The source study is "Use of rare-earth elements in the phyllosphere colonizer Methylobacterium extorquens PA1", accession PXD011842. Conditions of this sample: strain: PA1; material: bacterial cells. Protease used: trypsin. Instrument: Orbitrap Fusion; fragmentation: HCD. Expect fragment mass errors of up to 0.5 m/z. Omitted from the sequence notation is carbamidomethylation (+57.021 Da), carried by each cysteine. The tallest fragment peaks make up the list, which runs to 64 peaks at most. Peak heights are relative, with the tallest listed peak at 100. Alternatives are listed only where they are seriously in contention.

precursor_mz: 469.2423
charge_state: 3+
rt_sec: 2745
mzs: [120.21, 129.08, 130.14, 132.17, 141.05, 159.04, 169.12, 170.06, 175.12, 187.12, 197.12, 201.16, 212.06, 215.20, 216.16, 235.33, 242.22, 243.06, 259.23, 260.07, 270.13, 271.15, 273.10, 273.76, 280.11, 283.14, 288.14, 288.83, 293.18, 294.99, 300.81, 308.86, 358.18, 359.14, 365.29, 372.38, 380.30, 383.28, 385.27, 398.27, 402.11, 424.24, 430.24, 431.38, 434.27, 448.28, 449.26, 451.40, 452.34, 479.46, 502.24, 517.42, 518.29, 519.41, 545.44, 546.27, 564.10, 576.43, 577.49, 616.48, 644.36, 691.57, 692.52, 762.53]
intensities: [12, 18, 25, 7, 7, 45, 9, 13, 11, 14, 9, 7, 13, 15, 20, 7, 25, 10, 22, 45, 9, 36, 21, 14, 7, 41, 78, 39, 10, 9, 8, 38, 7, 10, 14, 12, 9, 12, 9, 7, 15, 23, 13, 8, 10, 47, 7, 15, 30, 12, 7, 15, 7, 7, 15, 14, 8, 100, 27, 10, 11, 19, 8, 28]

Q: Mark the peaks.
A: 365.29: y3, 479.46: y4, 576.43: y5, 288.83: y5^2+, 691.57: y6, 762.53: y7, 448.28: b4, 545.44: b5, 358.18: b7^2+, 201.16: y2-NH3, 517.42: a5, 120.21: imm F, 449.26: b4 iso1, 577.49: y5 iso1, 692.52: y6 iso1

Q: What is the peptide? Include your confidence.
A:
#1 GKDFPVADPNFAK	0.99

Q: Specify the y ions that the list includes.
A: y3, y4, y5, y6 and y7.

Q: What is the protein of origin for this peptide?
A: MFS transporter (BK022_01550, A0A1S1P8S3), residues 433 to 445.

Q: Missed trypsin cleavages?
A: Uncut after K2; total 1.

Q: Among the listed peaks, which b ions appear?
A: b4, b5 and b7.